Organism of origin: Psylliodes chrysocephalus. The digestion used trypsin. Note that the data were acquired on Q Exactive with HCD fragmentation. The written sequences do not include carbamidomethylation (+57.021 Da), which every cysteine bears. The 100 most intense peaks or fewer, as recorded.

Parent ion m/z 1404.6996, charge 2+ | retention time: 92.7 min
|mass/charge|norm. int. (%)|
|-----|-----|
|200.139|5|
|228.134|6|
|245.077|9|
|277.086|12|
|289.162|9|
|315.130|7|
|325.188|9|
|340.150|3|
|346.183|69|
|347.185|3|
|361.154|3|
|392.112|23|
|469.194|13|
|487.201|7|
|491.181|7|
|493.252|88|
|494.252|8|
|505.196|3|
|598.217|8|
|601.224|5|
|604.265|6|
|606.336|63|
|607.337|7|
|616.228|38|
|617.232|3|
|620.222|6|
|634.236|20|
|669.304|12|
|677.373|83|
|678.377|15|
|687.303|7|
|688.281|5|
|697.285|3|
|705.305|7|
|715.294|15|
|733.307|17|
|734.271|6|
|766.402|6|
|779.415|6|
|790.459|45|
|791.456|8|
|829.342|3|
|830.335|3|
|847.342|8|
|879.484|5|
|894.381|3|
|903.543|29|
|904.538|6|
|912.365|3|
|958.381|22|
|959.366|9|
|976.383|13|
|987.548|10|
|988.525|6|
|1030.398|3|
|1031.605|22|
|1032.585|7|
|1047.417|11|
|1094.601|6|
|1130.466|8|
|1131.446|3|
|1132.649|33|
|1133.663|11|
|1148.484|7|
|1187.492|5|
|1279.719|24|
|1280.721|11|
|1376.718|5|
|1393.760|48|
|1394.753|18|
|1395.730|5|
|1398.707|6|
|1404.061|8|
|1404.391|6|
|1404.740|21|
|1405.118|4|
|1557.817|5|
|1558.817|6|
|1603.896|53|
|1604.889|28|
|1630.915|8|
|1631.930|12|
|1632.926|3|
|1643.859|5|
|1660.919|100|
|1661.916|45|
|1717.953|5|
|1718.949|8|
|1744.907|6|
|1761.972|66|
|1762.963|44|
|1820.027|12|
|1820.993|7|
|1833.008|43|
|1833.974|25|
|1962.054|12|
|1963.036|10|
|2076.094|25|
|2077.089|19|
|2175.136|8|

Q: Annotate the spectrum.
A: y2 289.162, y3 346.183, y4 493.252, y5 606.336, y6 677.373, y7 790.459, y8 903.543, y9 1031.605, y10 1132.649, y11 1279.719, y12 1393.760, y14 1603.896, y15 1660.919, y16 1761.972, y17 1833.008, y18 1962.054, y19 2076.094, y20 2175.136, b4 487.201, b5 634.236, b6 733.307, b7 847.342, b8 976.383, b9 1047.417, b10 1148.484, y12-NH3 1376.718, b3-H2O 340.150, b4-H2O 469.194, b5-H2O 616.228, b6-H2O 715.294, b7-H2O 829.342, b7-NH3 830.335, b8-H2O 958.381, b8-NH3 959.366, b9-NH3 1030.398, b10-H2O 1130.466, b10-NH3 1131.446, b11-H2O 1187.492, int. IN-CO 200.139, int. IN 228.134, int. DE 245.077, int. EM(+15.99) 277.086, int. NEA 315.130, int. PIN 325.188, int. M(+15.99)VN 361.154, int. DEM(+15.99) 392.112, int. DEM(+15.99)V 491.181, int. LDEM(+15.99) 505.196, y3 isotope 347.185, y4 isotope 494.252, y5 isotope 607.337, b5-H2O isotope 617.232, y6 isotope 678.377, y7 isotope 791.456, y11 isotope 1280.721, y12 isotope 1394.753, y14 isotope 1604.889, y15 isotope 1661.916, y16 isotope 1762.963, y19 isotope 2077.089

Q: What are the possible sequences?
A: ELDEM(+15.99)VNEATGPINFTQLLALFGNR
Posterior probability: 99%